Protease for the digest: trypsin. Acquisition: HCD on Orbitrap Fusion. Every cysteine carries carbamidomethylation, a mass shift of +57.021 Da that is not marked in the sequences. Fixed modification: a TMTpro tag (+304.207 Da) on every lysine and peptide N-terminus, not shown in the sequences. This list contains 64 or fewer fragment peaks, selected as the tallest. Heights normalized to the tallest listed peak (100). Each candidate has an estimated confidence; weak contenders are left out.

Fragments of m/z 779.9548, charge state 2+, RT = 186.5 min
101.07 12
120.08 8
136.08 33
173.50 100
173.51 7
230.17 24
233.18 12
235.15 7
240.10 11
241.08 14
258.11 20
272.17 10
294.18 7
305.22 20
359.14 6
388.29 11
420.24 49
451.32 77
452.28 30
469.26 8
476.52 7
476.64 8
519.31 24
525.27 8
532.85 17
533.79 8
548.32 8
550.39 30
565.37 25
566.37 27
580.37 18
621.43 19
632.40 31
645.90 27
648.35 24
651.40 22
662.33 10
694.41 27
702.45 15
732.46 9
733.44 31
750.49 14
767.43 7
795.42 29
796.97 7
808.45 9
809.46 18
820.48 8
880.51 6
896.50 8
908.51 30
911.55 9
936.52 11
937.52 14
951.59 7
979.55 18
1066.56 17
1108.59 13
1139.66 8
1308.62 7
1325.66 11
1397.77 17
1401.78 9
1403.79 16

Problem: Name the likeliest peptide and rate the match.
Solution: DIDFLAEK
Probability: 99%
Could also be: n/a

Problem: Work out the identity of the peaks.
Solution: y1 at 451.32, y2 at 580.37, y3 at 651.40, y5 at 911.55, y7 at 1139.66, b1 at 420.24, b3 at 648.35, b4 at 795.42, b5 at 908.51, b6 at 979.55, b7 at 1108.59, a4 at 767.43, a5 at 880.51, Imm-F at 120.08, cleaved tag at 305.22
Another precursor seems to contribute: FLENQEQEYVQAVK/3 at m/z 778.43, with y2 at 550.39, b2 at 565.37, y3 at 621.43, b3 at 694.41, b4 at 808.45, b5 at 936.52, y9 at 1397.77